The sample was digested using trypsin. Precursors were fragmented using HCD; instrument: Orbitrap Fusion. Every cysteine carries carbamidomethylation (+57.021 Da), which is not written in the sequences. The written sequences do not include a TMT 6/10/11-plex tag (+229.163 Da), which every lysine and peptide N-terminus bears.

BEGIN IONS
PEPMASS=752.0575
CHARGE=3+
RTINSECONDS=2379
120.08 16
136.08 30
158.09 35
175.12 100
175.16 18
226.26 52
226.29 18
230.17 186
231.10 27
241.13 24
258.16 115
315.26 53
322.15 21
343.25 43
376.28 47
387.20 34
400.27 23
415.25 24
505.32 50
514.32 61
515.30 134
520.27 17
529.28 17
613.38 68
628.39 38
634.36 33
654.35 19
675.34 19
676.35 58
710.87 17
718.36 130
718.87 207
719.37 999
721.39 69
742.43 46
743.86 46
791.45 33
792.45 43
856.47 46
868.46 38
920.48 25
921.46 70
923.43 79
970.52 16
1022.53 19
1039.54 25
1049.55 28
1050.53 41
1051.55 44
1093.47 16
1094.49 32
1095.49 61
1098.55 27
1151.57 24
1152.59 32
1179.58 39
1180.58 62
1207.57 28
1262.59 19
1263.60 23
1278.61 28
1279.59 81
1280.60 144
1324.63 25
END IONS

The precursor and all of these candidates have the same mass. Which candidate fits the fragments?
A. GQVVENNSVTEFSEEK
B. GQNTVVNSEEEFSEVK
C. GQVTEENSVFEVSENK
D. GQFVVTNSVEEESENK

A, that is, GQVVENNSVTEFSEEK. Matched b and y fragment ions: 12 for A, 3 for B, 4 for C and 3 for D.

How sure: 0.99
Assigned peaks:
120.08  imm(F)
230.17  intact tag
376.28  y1
415.25  b2
505.32  y2
514.32  b3
613.38  b4
634.36  y3
721.39  y4
742.43  b5
856.47  b6
868.46  y5
970.52  b7
1039.54  b8-H2O
1098.55  y7
1180.58  y8-NH3